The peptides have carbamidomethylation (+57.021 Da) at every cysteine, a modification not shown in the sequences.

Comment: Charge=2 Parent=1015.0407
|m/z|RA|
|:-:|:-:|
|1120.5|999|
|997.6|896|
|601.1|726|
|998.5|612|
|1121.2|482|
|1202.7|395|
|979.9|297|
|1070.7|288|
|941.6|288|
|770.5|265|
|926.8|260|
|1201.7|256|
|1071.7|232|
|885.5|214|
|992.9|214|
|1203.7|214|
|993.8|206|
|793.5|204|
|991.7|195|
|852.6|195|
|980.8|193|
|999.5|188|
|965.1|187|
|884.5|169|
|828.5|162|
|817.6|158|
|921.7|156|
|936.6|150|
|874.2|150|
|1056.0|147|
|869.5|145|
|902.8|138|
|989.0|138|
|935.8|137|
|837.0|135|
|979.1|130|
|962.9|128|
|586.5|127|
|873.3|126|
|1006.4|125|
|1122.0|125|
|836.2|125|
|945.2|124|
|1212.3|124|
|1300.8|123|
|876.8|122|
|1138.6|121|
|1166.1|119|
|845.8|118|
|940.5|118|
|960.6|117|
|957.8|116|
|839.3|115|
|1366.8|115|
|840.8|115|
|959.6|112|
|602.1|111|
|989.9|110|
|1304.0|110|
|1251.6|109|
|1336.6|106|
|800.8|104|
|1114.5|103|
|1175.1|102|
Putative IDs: {"VSGGLDSLVMGEGQILAQVR": 0.90}
PTMs: none | Monoisotopic mass: 2028.0674 Da | Matched intensity: 19% | Species: Chlamydomonas reinhardtii | Precursor neutral mass: 2028.067 Da | Order taken from the database: V1-L8, G11-E12, Q14-I15, L16-R20
Labelled peaks: b13 1202.7, y10 1070.7, b10-H2O 941.6, y11 1201.7, y10 13C 1071.7, b13 13C 1203.7, y8 884.5, b9 828.5, y5 586.5, precursor-H2O^2 1006.4, y12 1300.8, b10 959.6

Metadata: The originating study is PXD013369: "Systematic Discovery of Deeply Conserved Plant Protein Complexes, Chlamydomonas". Sample organism: Chlamydomonas reinhardtii. Conditions of this sample: run type: fraction series; strain: UTEX 2337 (cell wall-less); material: whole cells; extract: nuclear extract (CelLytic PN kit); method: size exclusion fractionation (BioSep-SEC-s4000), Orbitrap Fusion; fraction: 27. Digestion protease: trypsin. Fragment m/z values are accurate only to about 0.5.